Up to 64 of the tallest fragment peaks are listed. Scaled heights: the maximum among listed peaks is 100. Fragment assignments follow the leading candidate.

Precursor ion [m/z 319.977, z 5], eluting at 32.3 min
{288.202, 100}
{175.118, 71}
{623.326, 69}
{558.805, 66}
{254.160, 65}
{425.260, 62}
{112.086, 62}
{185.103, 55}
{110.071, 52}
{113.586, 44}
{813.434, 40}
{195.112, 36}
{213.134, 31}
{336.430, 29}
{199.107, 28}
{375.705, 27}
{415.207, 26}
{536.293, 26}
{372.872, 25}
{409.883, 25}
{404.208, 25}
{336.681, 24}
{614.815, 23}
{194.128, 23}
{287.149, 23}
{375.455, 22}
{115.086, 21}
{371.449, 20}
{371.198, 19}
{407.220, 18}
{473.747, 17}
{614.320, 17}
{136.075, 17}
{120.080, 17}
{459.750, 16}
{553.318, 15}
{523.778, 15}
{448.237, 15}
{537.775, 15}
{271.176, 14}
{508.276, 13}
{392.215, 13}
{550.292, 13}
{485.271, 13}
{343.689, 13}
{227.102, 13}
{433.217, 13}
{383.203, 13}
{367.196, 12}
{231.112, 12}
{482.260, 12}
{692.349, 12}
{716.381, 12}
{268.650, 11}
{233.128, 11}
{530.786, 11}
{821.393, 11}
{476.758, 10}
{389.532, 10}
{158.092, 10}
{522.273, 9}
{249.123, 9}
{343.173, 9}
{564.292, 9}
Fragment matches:
y1 175.118
y2 288.202
y3 425.260
y3^2+ 213.134
y4 553.318
y5 716.381
y6 813.434
y6^2+ 407.220
y7^2+ 485.271
y8^2+ 558.805
y8^3+ 372.872
y9^2+ 623.326
y10^3+ 448.237
b2 254.160
b6^2+ 392.215
b8^2+ 522.273
y1-NH3 158.092
y2-NH3 271.176
y4-NH3 536.293
y4-NH3^2+ 268.650
y7-NH3^2+ 476.758
y8-NH3^2+ 550.292
y9-H2O^2+ 614.320
y9-NH3^2+ 614.815
int. PE-CO 199.107
int. PE 227.102
int. RPE 383.203
int. EFR-H2O 415.207
int. EFR 433.217
int. FRPY 564.292
imm H 110.071
imm R-NH3 112.086
imm F 120.080
imm Y 136.075
Peptide call: PRPEFRPYQHLR (prob. 99%)
Modifications: none | Matched intensity: 63% | Cleavages seen: 10 of 11 | Protein match: Cytochrome c oxidase subunit 6A2, mitochondrial (COX6A2, Q02221) | Location: 55-66 | Protein's organism: Homo sapiens | Measured neutral mass: 1594.849 Da

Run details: The origin of the sample is Homo sapiens. Conditions of this sample: clinical group: histologically normal; time: adult; material: heart; extract: SDS-PAGE gel protein fractionation; method: gel fractionation, LTQ Orbitrap Elite; fraction: 21. Enzyme: trypsin. Fragmentation | HCD.